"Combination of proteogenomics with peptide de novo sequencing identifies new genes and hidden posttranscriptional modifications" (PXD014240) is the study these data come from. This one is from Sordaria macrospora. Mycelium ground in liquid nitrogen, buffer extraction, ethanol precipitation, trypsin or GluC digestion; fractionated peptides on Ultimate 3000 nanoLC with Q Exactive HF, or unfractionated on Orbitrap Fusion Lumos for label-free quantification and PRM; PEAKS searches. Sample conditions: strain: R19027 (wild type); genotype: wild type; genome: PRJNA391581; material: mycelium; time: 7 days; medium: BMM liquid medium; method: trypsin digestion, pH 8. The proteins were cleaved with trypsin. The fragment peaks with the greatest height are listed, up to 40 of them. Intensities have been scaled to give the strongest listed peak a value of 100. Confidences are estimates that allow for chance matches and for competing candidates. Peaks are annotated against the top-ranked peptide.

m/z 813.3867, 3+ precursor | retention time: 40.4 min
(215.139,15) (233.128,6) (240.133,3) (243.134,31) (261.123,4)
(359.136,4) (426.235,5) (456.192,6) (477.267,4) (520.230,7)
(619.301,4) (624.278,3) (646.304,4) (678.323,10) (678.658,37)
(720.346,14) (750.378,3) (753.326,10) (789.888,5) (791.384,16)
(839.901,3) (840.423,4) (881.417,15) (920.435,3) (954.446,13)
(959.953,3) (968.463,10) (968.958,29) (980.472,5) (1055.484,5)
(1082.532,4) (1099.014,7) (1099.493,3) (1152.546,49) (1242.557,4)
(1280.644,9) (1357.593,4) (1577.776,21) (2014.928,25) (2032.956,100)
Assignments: 520.23 y4 | 619.30 y5 +V | 720.35 y6 +T | 791.38 y7 +A | 954.45 y8 +Y | 1152.55 y10 +PT | 1280.64 y11 +K | 1577.78 y14 +PAE | 968.46 y17^2+ +PC[Carbamidomethyl]T | 2032.96 y18 +P | 678.32 y18^3+ | 243.13 b2 +LE | 215.14 a2 | 233.13 internal YP-CO | 261.12 internal YP | 359.14 internal PC[Carbamidomethyl]T | 426.24 internal PAEK | 456.19 internal PPC[Carbamidomethyl]T | 624.28 internal PPC[Carbamidomethyl]TPA
Candidate peptides: {"LEYPPC[Carbamidomethyl]TPAEKPTYATVQC[Carbamidomethyl]GR": "99%"}
Formula: C106H164N28O34S2
Monoisotopic mass: 2437.1406 Da
Mass error: -1.0 ppm
Matched intensity: 64%
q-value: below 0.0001
Protein's organism: Sordaria macrospora
Precursor neutral mass: 2437.138 Da
Order not fixed by the main ion series: L1-E2, P5-T7, P8-E10, P12-T13, Q18-R21